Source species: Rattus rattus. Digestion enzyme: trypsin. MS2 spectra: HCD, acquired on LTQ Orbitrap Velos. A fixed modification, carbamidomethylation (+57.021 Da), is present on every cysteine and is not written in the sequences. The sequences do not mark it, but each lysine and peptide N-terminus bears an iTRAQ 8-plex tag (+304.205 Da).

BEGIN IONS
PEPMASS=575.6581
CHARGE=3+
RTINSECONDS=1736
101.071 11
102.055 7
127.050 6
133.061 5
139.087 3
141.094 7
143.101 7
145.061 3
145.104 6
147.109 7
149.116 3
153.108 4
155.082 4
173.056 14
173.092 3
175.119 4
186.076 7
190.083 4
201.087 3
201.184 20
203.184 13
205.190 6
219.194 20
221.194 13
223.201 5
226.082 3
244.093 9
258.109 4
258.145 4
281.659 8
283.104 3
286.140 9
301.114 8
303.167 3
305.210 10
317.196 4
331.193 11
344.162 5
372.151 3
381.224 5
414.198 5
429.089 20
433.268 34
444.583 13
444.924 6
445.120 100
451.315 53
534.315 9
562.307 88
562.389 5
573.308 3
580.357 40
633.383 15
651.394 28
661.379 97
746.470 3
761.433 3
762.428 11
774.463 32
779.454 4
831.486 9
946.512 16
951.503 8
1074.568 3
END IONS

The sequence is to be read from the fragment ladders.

Precursor (3+) at m/z 575.6581: neutral mass 1723.952 Da.

y series, read from the C-terminus, beginning at water plus a proton (19.018):
y1 451.315: +432.297 = K(+304.21)
y2 580.357: +129.042 = E
y3 651.394: +71.037 = A
y4 779.454: +128.060 = Q
y6 951.503: +172.049 = a gap consistent with D + G
Remaining mass between the last y ion and MH+: 773.46 = an unread stretch

Beginning at a proton (1.007), read the b ions from the N-terminus:
b1 433.268: +432.261 = Q with the terminal +304.21
b2 562.307: +129.039 = E
b3 661.379: +99.072 = V
b4 774.463: +113.084 = L/I
b5 831.486: +57.023 = G
b6 946.512: +115.026 = D
b7 1074.568: +128.056 = Q
The whole peptide (MH+ - H2O) lies 632.38 above the last b ion, matching an unread stretch

The match is the peptide QEVIGDQAEK. Its calculated mass is 1723.957 Da. The mass differences alone cannot distinguish L from I.

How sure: almost certain
Fragment matches: 101.071 -> imm. Q, 102.055 -> imm. E, 145.061 -> int(GD-28), 173.056 -> int(GD), 173.092 -> int(AE-28), 201.087 -> int(AE), 244.093 -> int(DQ), 286.140 -> int(IGD), 301.114 -> int(GDQ), 305.210 -> cleaved tag, 317.196 -> y3-18^2, 372.151 -> int(GDQA), 381.224 -> y4-18^2, 414.198 -> int(IGDQ), 433.268 -> b1, 451.315 -> y1, 534.315 -> a2, 562.307 -> b2, 580.357 -> y2, 633.383 -> a3, 651.394 -> y3, 661.379 -> b3, 746.470 -> a4, 761.433 -> y4-18, 762.428 -> y4-17, 774.463 -> b4, 779.454 -> y4, 831.486 -> b5, 946.512 -> b6, 951.503 -> y6, 1074.568 -> b7